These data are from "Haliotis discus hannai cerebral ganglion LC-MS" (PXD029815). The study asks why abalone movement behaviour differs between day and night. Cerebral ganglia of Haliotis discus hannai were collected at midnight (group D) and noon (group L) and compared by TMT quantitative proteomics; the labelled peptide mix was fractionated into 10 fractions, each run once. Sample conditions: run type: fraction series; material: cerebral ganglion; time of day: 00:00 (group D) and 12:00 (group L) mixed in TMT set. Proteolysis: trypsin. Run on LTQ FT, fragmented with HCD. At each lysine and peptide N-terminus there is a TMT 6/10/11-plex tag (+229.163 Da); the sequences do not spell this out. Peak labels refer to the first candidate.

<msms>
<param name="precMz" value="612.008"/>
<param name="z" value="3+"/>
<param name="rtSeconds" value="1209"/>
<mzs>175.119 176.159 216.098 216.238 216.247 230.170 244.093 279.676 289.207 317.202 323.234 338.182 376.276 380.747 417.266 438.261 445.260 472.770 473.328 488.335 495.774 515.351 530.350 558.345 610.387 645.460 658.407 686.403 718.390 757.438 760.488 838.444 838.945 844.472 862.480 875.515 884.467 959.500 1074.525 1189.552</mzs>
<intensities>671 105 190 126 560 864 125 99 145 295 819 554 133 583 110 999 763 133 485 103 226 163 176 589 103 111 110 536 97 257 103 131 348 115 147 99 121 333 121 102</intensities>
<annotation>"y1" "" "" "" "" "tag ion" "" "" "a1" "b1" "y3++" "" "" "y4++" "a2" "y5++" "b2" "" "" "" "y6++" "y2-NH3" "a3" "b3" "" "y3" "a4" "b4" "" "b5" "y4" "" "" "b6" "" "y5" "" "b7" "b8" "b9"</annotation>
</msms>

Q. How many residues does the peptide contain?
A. It contains 12 residues.

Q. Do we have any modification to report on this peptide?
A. Yes, modified as follows: deamidation on N7.

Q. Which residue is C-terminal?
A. The residue is arginine (R).

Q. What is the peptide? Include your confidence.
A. SQLQASN[Deamidated]DDLKR
P(correct): 0.99